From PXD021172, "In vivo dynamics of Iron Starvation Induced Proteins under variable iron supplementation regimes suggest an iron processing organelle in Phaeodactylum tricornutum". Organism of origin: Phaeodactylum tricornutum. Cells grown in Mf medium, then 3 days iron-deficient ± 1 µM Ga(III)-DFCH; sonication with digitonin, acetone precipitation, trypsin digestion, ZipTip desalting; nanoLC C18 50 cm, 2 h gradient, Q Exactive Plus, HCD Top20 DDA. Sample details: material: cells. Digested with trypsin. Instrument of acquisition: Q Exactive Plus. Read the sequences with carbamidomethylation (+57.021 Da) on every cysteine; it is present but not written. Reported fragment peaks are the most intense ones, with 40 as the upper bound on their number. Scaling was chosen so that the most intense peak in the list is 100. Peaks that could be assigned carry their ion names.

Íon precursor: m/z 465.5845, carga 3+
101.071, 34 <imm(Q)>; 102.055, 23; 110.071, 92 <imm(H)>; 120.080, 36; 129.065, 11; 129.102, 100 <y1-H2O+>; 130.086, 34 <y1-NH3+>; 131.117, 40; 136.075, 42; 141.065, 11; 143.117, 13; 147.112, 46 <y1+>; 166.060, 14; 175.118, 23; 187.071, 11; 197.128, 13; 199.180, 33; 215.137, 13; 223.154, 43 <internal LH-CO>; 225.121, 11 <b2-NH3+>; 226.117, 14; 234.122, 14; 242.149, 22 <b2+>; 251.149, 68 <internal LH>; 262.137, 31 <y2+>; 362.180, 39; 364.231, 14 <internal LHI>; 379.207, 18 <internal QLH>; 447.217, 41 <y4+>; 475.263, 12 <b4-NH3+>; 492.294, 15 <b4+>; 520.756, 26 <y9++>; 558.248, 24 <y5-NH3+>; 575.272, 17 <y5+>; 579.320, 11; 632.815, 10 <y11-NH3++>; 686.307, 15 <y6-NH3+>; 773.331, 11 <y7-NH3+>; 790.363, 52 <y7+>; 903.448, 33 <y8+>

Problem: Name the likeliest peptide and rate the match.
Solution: LQLHISQQGQDK
ID confidence: 99%

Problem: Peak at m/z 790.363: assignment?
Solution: Ion y7+ is the peak at m/z 790.363: the last 7 residues (SQQGQDK), charge 1+.

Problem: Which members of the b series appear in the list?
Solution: b2 and b4.

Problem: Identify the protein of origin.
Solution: EF-hand domain-containing protein (PHATRDRAFT_31322, B7GEH1), residues 207 to 218.